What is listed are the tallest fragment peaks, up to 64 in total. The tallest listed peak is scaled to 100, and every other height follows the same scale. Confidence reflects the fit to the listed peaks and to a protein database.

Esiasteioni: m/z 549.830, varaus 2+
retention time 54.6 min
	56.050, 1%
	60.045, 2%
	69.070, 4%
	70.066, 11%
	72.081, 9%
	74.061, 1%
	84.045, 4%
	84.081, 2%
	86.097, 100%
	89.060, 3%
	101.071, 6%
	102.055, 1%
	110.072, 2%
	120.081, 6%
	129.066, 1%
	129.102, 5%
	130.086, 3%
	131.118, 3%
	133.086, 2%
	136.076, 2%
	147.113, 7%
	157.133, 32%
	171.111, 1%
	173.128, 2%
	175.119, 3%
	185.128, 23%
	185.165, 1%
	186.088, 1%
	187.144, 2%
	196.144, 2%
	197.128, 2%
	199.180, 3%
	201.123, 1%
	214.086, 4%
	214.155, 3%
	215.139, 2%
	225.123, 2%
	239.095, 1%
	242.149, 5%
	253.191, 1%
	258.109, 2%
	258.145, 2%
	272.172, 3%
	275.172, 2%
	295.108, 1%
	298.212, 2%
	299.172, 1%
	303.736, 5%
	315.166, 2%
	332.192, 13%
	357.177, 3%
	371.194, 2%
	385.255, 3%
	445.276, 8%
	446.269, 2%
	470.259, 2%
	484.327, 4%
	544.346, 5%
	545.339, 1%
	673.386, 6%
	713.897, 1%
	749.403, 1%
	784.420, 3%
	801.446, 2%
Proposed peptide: ALIQEVIGQK
ID confidence: 99%
Modifications: none | Calculated mass: 1097.6445 Da | Share of listed intensity explained: 75% | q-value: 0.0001 | Order taken from the database: A1-L2
Peak labels:
	56.050, 1% n/a
	60.045, 2% n/a
	69.070, 4% n/a
	70.066, 11% n/a
	72.081, 9% immonium V
	74.061, 1% n/a
	84.045, 4% immonium E-H2O
	84.081, 2% immonium K-NH3
	86.097, 100% immonium L/I
	89.060, 3% n/a
	101.071, 6% immonium Q
	102.055, 1% immonium E
	110.072, 2% n/a
	120.081, 6% n/a
	129.066, 1% n/a
	129.102, 5% y1-H2O
	130.086, 3% y1-NH3
	131.118, 3% n/a
	133.086, 2% n/a
	136.076, 2% n/a
	147.113, 7% y1
	157.133, 32% a2
	171.111, 1% int. IG
	173.128, 2% n/a
	175.119, 3% n/a
	185.128, 23% b2
	185.165, 1% n/a
	186.088, 1% int. GQ
	187.144, 2% n/a
	196.144, 2% n/a
	197.128, 2% n/a
	199.180, 3% n/a
	201.123, 1% n/a
	214.086, 4% n/a
	214.155, 3% int. IQ-CO
	215.139, 2% n/a
	225.123, 2% n/a
	239.095, 1% n/a
	242.149, 5% int. IQ
	253.191, 1% n/a
	258.109, 2% int. QE
	258.145, 2% y2-NH3
	272.172, 3% n/a
	275.172, 2% y2
	295.108, 1% n/a
	298.212, 2% b3
	299.172, 1% int. IGQ
	303.736, 5% n/a
	315.166, 2% y3-NH3
	332.192, 13% y3
	357.177, 3% int. QEV
	371.194, 2% int. IQE
	385.255, 3% n/a
	445.276, 8% y4
	446.269, 2% n/a
	470.259, 2% int. IQEV
	484.327, 4% n/a
	544.346, 5% y5
	545.339, 1% n/a
	673.386, 6% y6
	713.897, 1% n/a
	749.403, 1% n/a
	784.420, 3% y7-NH3
	801.446, 2% y7

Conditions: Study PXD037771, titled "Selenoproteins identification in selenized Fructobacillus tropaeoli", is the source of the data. Source organism: Fructobacillus tropaeoli. The sample: strain: CRL 2034; material: cell-free extract; medium: MRSf; time: 24 h growth; extract: size-exclusion chromatography selenium peak fraction, trypsin digest. Digested with trypsin. Run on Q Exactive HF, fragmented with HCD.